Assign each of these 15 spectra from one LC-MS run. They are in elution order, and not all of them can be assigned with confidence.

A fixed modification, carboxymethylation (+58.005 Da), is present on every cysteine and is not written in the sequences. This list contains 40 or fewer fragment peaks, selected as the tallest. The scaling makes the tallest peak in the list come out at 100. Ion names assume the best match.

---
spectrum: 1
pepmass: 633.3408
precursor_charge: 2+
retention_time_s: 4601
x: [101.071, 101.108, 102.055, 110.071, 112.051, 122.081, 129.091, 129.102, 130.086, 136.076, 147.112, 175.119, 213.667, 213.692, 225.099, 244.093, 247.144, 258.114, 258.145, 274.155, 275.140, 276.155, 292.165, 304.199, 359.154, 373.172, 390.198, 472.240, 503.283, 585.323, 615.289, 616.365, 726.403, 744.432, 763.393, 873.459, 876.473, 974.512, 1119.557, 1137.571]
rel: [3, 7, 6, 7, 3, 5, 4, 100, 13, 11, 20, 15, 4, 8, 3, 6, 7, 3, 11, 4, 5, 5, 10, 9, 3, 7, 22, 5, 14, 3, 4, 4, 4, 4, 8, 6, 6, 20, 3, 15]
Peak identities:
101.071: imm. Q
101.108: a1
102.055: imm. E
129.102: y1-H2O
130.086: y1-NH3
136.076: imm. Y
147.112: y1
244.093: internal NE
258.145: y2-H2O
274.155: b2-H2O
275.140: b2-NH3
276.155: y2
292.165: b2
359.154: internal TEQ
373.172: y3-NH3
390.198: y3
472.240: internal TEQI
503.283: y4
616.365: y5
726.403: y6-H2O
744.432: y6
763.393: b6
873.459: y7
876.473: b7
974.512: y8
1119.557: b9
1137.571: y9
Proposed peptide: KYTEQIINEK (99%)
Precursor error: +0.6 ppm
Cleavages seen: 9 of 9

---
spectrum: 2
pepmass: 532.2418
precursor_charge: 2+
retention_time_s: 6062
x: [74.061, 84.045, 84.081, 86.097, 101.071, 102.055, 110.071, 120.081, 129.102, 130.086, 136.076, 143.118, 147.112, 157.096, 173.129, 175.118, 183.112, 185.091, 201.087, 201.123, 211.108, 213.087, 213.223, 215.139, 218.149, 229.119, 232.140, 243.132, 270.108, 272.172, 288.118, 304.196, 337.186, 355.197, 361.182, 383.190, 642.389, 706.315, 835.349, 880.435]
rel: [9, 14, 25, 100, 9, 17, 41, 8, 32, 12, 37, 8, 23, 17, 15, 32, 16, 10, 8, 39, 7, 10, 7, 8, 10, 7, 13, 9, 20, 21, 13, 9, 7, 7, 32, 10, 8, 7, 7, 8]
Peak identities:
84.045: imm. E-H2O
102.055: a1
175.118: y1
201.123: a2
211.108: b2-H2O
229.119: b2
706.315: y6
835.349: y7
Proposed peptide: EVEADDVMR (90%)
Precursor error: +3.6 ppm
Cleavages seen: 3 of 8

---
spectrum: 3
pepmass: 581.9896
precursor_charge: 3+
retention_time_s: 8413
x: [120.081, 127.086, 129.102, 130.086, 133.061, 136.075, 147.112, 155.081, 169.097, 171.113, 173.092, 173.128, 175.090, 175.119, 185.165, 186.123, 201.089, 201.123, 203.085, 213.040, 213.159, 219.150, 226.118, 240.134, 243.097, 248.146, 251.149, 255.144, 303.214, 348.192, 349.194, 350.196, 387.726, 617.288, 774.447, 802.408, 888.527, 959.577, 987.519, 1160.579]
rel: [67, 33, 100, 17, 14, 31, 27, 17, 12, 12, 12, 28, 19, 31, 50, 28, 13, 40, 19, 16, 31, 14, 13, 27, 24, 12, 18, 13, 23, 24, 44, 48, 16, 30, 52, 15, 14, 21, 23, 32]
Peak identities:
129.102: y1-H2O
130.086: y1-NH3
147.112: y1
185.165: a2
213.159: b2
1160.579: y12
Proposed peptide: VLVSGKPAESSAVAATEK (60%)

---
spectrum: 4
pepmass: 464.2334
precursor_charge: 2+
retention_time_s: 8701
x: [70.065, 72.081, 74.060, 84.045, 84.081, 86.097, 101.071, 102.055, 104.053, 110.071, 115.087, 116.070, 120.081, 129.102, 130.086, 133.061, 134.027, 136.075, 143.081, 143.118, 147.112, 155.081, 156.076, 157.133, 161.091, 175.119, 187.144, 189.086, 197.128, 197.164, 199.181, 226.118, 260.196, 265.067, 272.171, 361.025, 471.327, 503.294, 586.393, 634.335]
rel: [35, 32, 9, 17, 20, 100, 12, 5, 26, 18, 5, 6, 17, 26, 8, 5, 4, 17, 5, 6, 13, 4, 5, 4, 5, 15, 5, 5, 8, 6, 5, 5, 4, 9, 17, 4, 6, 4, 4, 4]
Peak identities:
74.060: imm. T
84.081: imm. K-NH3
86.097: imm. L/I
104.053: imm. M
120.081: imm. F
129.102: y1-H2O
130.086: y1-NH3
147.112: y1
161.091: a2
189.086: b2
Proposed peptide: STLMNFSK (90%)
Precursor error: -1.0 ppm
Cleavages seen: 2 of 7

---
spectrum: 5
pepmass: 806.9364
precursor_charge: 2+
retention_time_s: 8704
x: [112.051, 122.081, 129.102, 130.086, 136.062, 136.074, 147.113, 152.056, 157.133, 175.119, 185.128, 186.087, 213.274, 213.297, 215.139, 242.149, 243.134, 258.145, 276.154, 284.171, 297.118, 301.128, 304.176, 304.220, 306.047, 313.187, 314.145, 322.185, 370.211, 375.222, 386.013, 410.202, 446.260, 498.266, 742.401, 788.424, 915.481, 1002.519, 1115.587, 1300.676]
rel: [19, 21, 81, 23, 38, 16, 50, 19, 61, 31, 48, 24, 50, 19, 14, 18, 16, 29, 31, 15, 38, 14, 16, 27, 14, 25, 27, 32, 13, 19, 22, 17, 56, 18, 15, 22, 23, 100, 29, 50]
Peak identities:
129.102: y1-H2O
130.086: y1-NH3
147.113: y1
157.133: a2
185.128: b2
186.087: internal QG
242.149: internal LQ
258.145: y2-H2O
276.154: y2
313.187: b3
314.145: internal QGQ
370.211: b4
375.222: y3
446.260: y4
498.266: b5
915.481: y8
1002.519: y9
1300.676: y12
Proposed peptide: ALQGQISNQQVAVEK (99%)
Precursor error: +0.1 ppm
Cleavages seen: 10 of 14

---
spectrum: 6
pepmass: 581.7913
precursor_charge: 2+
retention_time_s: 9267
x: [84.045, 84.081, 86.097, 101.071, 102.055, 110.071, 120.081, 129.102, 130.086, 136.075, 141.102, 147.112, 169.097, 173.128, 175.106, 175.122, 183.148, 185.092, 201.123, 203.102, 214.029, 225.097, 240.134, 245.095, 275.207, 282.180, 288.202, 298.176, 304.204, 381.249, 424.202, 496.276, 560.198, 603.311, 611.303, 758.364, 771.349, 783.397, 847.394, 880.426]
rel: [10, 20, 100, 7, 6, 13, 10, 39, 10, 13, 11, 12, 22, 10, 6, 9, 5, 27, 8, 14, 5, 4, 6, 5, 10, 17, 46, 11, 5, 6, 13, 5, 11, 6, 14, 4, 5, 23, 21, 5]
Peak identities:
84.045: imm. E-H2O
86.097: imm. L/I
102.055: imm. E
175.106: a2
185.092: b2-H2O
203.102: b2
245.095: internal PM(+15.99)
288.202: y2
298.176: b3-H2O
424.202: y7^2
496.276: b5-CH4SO
560.198: internal PM(+15.99)EAD
603.311: y5
783.397: y7-CH4SO
847.394: y7
Proposed peptide: TTLPM(+15.99)EADIR (99%)
Precursor error: -1.7 ppm
Cleavages seen: 4 of 9

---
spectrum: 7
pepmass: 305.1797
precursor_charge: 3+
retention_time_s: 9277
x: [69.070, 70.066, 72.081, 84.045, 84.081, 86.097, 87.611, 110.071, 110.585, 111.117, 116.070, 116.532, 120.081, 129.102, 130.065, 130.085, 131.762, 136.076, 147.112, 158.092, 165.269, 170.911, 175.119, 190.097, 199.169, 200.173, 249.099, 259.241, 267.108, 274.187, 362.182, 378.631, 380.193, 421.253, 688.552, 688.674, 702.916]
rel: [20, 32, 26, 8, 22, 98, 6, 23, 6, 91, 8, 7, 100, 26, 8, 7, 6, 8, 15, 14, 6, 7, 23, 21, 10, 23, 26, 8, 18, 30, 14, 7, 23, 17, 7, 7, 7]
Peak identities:
72.081: imm. V
84.045: imm. E-H2O
86.097: imm. L/I
110.071: imm. H
120.081: imm. F
158.092: y1-NH3
175.119: y1
249.099: b2-H2O
267.108: b2
274.187: y2
362.182: b3-H2O
380.193: b3
421.253: y3
Proposed peptide: EHLLFVR (95%)
Precursor error: -0.9 ppm
Cleavages seen: 5 of 6

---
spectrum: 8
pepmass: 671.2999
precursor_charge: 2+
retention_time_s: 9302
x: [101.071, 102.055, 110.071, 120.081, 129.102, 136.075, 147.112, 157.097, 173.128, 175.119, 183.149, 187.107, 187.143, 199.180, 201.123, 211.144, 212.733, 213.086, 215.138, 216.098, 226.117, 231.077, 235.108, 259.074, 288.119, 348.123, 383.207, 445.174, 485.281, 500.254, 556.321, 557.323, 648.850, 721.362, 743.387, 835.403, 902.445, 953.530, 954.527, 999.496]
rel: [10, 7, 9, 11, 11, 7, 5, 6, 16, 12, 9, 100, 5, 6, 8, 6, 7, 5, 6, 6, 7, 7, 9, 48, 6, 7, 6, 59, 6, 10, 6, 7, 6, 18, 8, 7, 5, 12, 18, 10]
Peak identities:
101.071: imm. Q
136.075: imm. Y
175.119: y1
187.143: a2
215.138: b2
721.362: y6
835.403: y7
Proposed peptide: ITCMNPSAYQR (90%)
Precursor error: -0.0 ppm
Cleavages seen: 4 of 10

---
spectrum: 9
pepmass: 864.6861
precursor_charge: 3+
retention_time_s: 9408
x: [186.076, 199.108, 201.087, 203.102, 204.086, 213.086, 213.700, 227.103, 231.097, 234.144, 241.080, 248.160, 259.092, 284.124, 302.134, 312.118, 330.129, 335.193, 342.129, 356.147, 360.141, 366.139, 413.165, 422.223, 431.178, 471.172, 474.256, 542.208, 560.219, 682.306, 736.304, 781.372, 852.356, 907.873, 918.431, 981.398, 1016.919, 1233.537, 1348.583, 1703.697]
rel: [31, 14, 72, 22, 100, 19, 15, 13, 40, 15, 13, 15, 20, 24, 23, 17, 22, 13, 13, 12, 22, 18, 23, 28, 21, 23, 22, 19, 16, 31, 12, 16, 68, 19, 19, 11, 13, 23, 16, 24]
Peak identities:
199.108: internal EP-CO
201.087: b2
203.102: y4-NH3^2
213.086: internal ET-H2O
227.103: internal EP
231.097: internal ET
234.144: y2
241.080: internal EE-H2O
259.092: internal EE
284.124: b3-H2O
302.134: b3
312.118: internal EEA-H2O
330.129: internal EEA
335.193: y3
342.129: internal ETE-H2O
356.147: internal EEP
360.141: internal ETE
413.165: b4-H2O
422.223: y4
431.178: b4
471.172: internal PEED
542.208: b5-H2O
560.219: b5
682.306: y6
781.372: y7
852.356: y15^2
907.873: y16-H2O^2
918.431: y8
981.398: y17^2
1016.919: y18^2
1233.537: y11
1348.583: y12
1703.697: y15
Proposed peptide: AETEEAEEPEEDGEEHVCVSTSK (99%)
Precursor error: +0.9 ppm
Cleavages seen: 14 of 22

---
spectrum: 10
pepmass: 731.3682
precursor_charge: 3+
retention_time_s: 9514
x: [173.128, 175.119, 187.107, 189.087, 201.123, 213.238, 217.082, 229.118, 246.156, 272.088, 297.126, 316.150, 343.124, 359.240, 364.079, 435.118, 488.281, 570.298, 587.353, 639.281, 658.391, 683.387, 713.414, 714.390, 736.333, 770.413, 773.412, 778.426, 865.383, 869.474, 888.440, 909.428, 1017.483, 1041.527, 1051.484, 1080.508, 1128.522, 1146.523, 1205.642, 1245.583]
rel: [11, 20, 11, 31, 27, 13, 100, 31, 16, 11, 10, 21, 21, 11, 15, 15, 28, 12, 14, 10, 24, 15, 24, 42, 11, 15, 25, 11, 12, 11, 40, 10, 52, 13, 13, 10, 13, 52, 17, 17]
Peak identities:
778.426: y8
1205.642: y12
Proposed peptide: ATPATEESTVPTTQSSATLATK (60%)

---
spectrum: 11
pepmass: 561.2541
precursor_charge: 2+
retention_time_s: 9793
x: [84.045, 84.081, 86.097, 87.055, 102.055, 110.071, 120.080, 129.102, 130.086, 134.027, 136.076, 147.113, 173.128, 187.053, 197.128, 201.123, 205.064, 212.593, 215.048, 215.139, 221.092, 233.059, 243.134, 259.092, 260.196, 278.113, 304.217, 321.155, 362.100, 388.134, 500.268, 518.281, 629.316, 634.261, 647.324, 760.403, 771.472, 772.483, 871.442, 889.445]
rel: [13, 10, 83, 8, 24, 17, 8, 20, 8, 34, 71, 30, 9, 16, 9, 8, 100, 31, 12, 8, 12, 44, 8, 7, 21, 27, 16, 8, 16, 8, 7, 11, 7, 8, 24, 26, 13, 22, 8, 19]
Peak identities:
84.045: imm. E-H2O
84.081: imm. K-NH3
86.097: imm. L/I
102.055: imm. E
129.102: y1-H2O
130.086: y1-NH3
134.027: a1
147.113: y1
205.064: a2
215.048: b2-H2O
215.139: internal EL-CO
233.059: b2
243.134: internal EL
259.092: internal EE
260.196: y2
362.100: b3
388.134: internal EEE
500.268: y4-H2O
518.281: y4
629.316: y5-H2O
647.324: y5
760.403: y6
871.442: y7-H2O
889.445: y7
Proposed peptide: CAELEEELK (99%)
Precursor error: -1.9 ppm
Cleavages seen: 6 of 8

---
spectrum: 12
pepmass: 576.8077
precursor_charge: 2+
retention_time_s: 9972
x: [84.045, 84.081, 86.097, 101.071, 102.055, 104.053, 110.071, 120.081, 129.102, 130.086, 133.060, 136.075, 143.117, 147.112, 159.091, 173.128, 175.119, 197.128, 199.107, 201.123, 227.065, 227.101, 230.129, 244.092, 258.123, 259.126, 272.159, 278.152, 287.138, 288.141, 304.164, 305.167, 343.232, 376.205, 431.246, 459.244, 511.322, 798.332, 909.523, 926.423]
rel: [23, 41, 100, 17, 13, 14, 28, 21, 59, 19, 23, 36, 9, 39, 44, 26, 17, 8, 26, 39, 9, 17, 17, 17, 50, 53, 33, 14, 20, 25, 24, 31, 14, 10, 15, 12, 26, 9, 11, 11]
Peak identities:
84.045: imm. Q-NH3
84.081: imm. K-NH3
86.097: imm. L/I
101.071: imm. Q
104.053: imm. M
129.102: y1-H2O
130.086: y1-NH3
147.112: y1
227.065: b2-NH3
244.092: b2
343.232: y3
511.322: y5
909.523: y9
Proposed peptide: DQGPMIPAPVK (90%)
Precursor error: -0.0 ppm
Cleavages seen: 4 of 10

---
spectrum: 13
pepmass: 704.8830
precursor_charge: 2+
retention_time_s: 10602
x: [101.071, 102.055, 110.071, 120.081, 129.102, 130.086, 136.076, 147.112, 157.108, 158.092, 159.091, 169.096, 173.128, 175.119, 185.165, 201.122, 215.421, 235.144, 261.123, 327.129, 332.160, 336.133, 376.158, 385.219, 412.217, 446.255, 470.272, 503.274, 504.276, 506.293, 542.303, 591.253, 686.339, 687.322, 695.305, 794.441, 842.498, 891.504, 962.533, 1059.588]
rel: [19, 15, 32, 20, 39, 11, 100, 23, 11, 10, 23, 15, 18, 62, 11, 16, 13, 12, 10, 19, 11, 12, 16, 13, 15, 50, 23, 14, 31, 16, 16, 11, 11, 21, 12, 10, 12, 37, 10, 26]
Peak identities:
101.071: imm. Q
136.076: imm. Y
157.108: y1-H2O
158.092: y1-NH3
169.096: b2-H2O
175.119: y1
261.123: internal YP
332.160: b3-H2O
446.255: y8^2
470.272: y4
794.441: y7
891.504: y8
962.533: y9
1059.588: y10
Proposed peptide: VSYPAPPQVPPTR (99%)
Precursor error: +0.3 ppm
Cleavages seen: 6 of 12

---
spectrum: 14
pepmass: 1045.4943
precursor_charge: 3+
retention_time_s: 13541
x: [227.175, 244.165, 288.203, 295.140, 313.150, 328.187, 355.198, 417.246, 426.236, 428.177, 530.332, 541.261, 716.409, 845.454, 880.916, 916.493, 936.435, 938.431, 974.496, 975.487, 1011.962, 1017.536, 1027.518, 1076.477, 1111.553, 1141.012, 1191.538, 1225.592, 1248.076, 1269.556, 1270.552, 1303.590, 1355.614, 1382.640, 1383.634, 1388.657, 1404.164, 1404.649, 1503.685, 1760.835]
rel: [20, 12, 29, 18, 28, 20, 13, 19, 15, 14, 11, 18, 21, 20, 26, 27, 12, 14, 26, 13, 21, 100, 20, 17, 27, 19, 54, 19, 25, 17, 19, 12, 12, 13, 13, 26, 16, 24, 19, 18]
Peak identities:
288.203: y2
295.140: internal PSQ-H2O
313.150: internal PSQ
328.187: b3
417.246: y3
426.236: internal PSQL
428.177: internal DPSQ
530.332: y4
716.409: y5
845.454: y6
880.916: y14^2
936.435: y23^3
938.431: y15^2
974.496: y7
1011.962: y16^2
1076.477: y17^2
1111.553: y8
1141.012: y18^2
1191.538: y19^2
1225.592: y9
1248.076: y20^2
1303.590: y21-NH3^2
1355.614: y22^2
1388.657: y10
1404.164: y23^2
1503.685: y11
1760.835: y14
Proposed peptide: LVDPSQLTEEFDGSLDYNHEEWIELR (99%)
Precursor error: +3.0 ppm
Cleavages seen: 19 of 25

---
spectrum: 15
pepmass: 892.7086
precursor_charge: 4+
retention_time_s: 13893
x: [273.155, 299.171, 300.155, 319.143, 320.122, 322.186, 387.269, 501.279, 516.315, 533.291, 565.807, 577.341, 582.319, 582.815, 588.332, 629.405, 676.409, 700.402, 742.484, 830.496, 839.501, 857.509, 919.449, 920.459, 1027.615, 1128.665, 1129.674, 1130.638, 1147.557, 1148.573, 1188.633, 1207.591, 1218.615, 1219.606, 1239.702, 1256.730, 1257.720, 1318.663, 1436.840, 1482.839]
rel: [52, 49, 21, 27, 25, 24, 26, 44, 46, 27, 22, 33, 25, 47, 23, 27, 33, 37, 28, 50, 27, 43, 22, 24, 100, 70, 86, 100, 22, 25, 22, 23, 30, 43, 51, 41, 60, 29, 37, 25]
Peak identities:
300.155: b3
387.269: y3
516.315: y4
565.807: y10^2
700.402: y6
1130.638: y10
Proposed peptide: LADFGLAIEVEGEQQAWFGFAGTPGYLSPEVLR (40%); alternatively LADFGLAIEVQGEQQAWFGFAGTPGYLSPEVLR selected as M+1 (15%)

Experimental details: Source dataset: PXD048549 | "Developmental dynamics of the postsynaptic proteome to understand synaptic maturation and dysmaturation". Organisms in this study: Callithrix jacchus and Mus musculus. Postsynaptic density purified by differential and sucrose gradient centrifugation; reduction, carboxymethylation, desalting, trypsin digestion; nano-LC C18 250 min gradient on Q Exactive HF-X, positive mode, top-10 data-dependent acquisition, label-free quantification. The sample: health: normal; time: adult; extract: postsynaptic density fraction. Protease: trypsin. Measured on Q Exactive HF-X (HCD).